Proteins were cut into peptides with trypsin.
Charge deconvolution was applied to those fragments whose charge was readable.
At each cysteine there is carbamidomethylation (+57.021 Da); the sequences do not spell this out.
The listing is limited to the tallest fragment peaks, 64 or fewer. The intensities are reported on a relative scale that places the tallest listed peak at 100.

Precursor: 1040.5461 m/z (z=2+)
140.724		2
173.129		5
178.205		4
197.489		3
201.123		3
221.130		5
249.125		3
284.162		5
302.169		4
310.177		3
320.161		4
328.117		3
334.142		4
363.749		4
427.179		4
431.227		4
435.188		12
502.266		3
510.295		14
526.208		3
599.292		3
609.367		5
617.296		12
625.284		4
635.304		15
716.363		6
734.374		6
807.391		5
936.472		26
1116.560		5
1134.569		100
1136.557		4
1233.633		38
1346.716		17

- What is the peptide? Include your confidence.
  SLTFADVIVPTPDDVSLYK
Match probability: 99%

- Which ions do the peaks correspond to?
  310.177 = y2, 510.295 = y4, 609.367 = y5, 936.472 = y8, 1134.569 = y10, 1233.633 = y11, 1346.716 = y12, 201.123 = b2, 302.169 = b3, 635.304 = b6, 734.374 = b7, 1116.560 = y10-H2O, 284.162 = b3-H2O, 431.227 = b4-H2O, 502.266 = b5-H2O, 617.296 = b6-H2O, 716.363 = b7-H2O, 173.129 = a2, 221.130 = int(TF-CO), 249.125 = int(TF), 320.161 = int(TFA), 334.142 = int(FAD), 435.188 = int(TFAD), 625.284 = int(PTPDDV)

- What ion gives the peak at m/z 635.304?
  m/z 635.304: b6, the first 6 residues (SLTFAD), charge 1+.

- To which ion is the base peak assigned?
  The peak at m/z 1134.569 belongs to y10, i.e. the last 10 residues (PTPDDVSLYK), charge 1+.